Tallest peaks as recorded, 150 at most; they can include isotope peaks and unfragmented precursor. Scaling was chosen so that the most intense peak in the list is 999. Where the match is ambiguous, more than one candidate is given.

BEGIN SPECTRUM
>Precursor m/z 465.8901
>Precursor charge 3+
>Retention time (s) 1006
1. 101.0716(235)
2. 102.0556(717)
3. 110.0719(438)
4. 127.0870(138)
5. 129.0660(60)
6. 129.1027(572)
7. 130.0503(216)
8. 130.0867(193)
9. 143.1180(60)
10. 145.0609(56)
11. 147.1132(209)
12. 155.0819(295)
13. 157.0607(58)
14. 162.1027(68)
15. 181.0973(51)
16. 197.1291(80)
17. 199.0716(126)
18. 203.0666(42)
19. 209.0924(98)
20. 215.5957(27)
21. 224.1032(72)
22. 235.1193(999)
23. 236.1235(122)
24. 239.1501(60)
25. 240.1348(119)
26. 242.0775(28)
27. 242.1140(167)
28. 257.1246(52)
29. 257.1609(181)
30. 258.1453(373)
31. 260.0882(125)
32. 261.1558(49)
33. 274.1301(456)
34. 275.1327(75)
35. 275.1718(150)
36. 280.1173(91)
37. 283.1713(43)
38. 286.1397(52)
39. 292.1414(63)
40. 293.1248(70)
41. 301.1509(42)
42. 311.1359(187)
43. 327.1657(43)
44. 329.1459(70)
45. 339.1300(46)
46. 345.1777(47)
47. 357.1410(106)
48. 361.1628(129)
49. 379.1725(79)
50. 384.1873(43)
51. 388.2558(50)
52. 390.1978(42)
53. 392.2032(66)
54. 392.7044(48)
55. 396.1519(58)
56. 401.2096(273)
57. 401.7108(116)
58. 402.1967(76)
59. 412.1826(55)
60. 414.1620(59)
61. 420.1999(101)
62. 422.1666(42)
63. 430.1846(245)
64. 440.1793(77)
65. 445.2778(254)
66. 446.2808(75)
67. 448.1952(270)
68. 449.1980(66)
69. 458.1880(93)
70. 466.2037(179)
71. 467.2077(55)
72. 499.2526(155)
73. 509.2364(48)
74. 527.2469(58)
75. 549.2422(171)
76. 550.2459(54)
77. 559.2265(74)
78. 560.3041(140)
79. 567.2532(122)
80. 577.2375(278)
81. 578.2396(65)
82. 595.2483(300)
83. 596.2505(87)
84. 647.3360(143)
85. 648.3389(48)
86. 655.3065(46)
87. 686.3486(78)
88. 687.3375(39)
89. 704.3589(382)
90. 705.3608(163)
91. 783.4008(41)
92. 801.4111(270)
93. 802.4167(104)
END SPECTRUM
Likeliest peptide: HPGSSEPGSDGLQK
Confidence in the match: firm
PTMs: none
Formula: C57H90N18O23
Theoretical neutral mass: 1394.6426 Da
Bonds covered: 12 of 13
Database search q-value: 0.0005
Precursor neutral mass: 1394.648 Da
Fragment matches:
  147.1132 y1
  275.1718 y2
  388.2558 y3
  445.2778 y4
  560.3041 y5
  647.3360 y6
  704.3589 y7
  801.4111 y8
  401.2096 y8^2
  420.1999 y13^3
  235.1193 b2
  292.1414 b3
  379.1725 b4
  595.2483 b6
  129.1027 y1-H2O
  130.0867 y1-NH3
  257.1609 y2-H2O
  258.1453 y2-NH3
  686.3486 y7-H2O
  687.3375 y7-NH3
  783.4008 y8-H2O
  392.2032 y8-H2O^2
  274.1301 b3-H2O
  361.1628 b4-H2O
  448.1952 b5-H2O
  577.2375 b6-H2O
  567.2532 a6
  127.0870 internal-PG-CO
  145.0609 internal-GS
  155.0819 internal-PG
  203.0666 internal-SD
  224.1032 internal-PGS-H2O
  242.0775 internal-GSD-H2O
  242.1140 internal-PGS
  260.0882 internal-GSD
  286.1397 internal-DGL
  329.1459 internal-PGSS
  357.1410 internal-PGSD
  414.1620 internal-PGSDG
  458.1880 internal-PGSSE
  527.2469 internal-PGSDGL
  101.0716 imm. Q
  102.0556 imm. E
  110.0719 imm. H
  236.1235 b2 iso1
  275.1327 b3-H2O iso1
  392.7044 y8-H2O^2 iso1
  401.7108 y8^2 iso1
  446.2808 y4 iso1
  449.1980 b5-H2O iso1
  578.2396 b6-H2O iso1
  596.2505 b6 iso1
  648.3389 y6 iso1
  705.3608 y7 iso1
  802.4167 y8 iso1

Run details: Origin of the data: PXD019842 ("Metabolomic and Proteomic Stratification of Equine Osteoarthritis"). The sample comes from Equus caballus. Sample conditions: material: synovial fluid; extract: native (no depletion). Proteins were digested with trypsin. The measurements were made on Q Exactive.